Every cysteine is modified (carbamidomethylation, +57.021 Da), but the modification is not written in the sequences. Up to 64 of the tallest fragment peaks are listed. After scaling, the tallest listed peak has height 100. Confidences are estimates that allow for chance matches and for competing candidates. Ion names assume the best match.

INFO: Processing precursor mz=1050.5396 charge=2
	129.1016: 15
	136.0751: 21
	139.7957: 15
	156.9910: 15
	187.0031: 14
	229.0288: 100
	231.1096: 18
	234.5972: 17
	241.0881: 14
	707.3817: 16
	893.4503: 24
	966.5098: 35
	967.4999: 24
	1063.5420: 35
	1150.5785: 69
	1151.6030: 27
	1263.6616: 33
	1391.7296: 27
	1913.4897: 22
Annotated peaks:
m/z 136.08: imm Y
m/z 707.38: y6
m/z 893.45: y8
m/z 1063.54: y10
m/z 1150.58: y11
m/z 1263.66: y12
m/z 1391.73: y13
Peptide matches:
1. IYFGEVQLSGLGEGFQTVR (0.90)
Modified residues: none
Chemical formula: C96H146N24O29
Theoretical neutral mass: 2099.0688 Da
Explained intensity: 42%
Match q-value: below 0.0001
Protein: Autophagy-related protein 13 (ATG13, O75143)
Protein's organism: Homo sapiens
Order not fixed by the main ion series: I1-V6, G10-L11, G12-E13, G14-R19

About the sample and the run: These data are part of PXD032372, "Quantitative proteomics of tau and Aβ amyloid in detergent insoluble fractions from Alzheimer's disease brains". Source organism: Homo sapiens. Conditions of this sample: material: frontal cortex; clinical group: Alzheimer's disease. The proteins had been digested by trypsin. The mass spectrometer used was Orbitrap Eclipse, with HCD as the fragmentation method.